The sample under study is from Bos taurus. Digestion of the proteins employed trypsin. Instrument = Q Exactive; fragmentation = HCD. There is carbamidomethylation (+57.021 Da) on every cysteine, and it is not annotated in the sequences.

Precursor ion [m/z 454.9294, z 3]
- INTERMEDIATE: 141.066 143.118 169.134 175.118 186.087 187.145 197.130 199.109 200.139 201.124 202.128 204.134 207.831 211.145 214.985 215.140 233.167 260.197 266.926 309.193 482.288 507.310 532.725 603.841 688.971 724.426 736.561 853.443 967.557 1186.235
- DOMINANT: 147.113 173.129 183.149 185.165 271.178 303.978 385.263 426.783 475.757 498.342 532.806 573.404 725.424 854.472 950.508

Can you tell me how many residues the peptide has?
It has 14 residues.

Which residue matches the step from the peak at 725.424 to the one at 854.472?
The two peaks differ by 129.048; this matches glutamate (E), residue mass 129.043.

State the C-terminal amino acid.
Lysine [K].

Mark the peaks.
y1 = 147.11 | b3 = 186.09 | y2 = 204.13 | y10^2+ = 532.81 | y7 = 725.42 | y8 = 854.47 | y9 = 967.56

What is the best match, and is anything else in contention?
GAGLPLESAILHGK 0.99

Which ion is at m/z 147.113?
Assignment for m/z 147.113: y1, i.e. the last residue (K), charge 1+.